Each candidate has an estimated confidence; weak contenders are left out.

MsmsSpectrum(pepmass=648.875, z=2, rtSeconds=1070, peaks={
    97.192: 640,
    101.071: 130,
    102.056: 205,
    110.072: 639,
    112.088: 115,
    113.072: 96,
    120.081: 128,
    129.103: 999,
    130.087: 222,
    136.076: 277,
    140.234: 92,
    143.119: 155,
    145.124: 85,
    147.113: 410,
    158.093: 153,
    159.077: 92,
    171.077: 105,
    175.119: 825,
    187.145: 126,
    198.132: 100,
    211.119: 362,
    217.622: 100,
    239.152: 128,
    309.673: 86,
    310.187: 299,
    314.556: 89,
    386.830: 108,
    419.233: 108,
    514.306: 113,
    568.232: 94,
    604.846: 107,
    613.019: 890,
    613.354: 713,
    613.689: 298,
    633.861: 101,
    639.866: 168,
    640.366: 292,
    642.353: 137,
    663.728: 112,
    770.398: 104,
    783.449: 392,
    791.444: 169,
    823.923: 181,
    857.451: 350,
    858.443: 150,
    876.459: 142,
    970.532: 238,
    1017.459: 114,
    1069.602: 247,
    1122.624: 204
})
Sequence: ARVISQQPLER, 0.99
PTMs: none
Theoretical neutral mass: 1295.7310 Da
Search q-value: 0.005
Measured neutral mass: 1295.735 Da
Matched peaks:
mz,ion
175.12,y1
642.35,y5
857.45,y7
970.53,y8
1069.60,y9
613.35,y10(2+)
783.45,b7
1122.62,b10
158.09,y1-17
604.85,y10-17(2+)
211.12,b2-17
310.19,b3-17
639.87,precursor-18(2+)
640.37,precursor-17(2+)
101.07,Q immonium
102.06,E immonium
112.09,R-17 immonium

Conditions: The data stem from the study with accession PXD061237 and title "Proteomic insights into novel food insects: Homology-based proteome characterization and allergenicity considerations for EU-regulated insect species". The sample: material: dried whole insect powder. Proteolysis was carried out with trypsin. The instrument in this experiment was Q Exactive HF.